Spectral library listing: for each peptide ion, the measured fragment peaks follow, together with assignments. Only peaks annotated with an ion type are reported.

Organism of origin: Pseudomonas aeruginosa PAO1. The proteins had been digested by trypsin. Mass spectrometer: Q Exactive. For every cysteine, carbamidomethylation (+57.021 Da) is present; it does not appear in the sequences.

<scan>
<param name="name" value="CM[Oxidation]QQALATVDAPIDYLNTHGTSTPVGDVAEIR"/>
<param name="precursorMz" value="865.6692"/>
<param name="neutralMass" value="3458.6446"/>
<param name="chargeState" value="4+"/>
<mzs>155.0813 173.0916 173.1285 175.1182 201.1227 288.2015 316.1501 326.1698 387.1853 410.1790 478.2627 488.2817 587.3503 618.2028 635.2245 748.3069 759.3939 819.3511 902.3874 955.5143 965.4851 965.9813 1022.9985 1119.5558 1128.0627 1143.5964 1221.0978 1301.6610 1438.7393 1539.7826</mzs>
<intensities>9 8 16 21 10 48 41 46 39 65 35 13 47 17 79 81 20 19 39 72 37 49 20 17 100 20 74 63 35 20</intensities>
<annotation>"internal-AT-18" "internal-AT" "internal-TV-28" "y1" "internal-TV" "y2" "internal-TVD" "internal-PID" "internal-ATVD" "internal-NTHG" "y9^2" "y4" "y5" "b5-17" "b5" "b6" "y7" "b7" "b8-18" "y9" "y18^2" "y18^2+i" "y19^2" "y21-17^2" "y21^2" "y11" "y23^2" "y13" "y14" "y15"</annotation>
</scan>
ID confidence: 0.99

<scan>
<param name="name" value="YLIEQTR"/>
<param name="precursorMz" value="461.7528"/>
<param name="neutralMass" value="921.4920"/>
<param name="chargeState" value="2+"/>
<mzs>175.1190 199.1811 227.1750 249.1593 258.1583 277.1545 404.2280 533.2672 646.3502 759.4355</mzs>
<intensities>19 7 5 78 28 9 7 57 100 18</intensities>
<annotation>"y1" "internal-LI-28" "internal-LI" "a2" "y2-18" "b2" "y3" "y4" "y5" "y6"</annotation>
</scan>
ID confidence: 0.99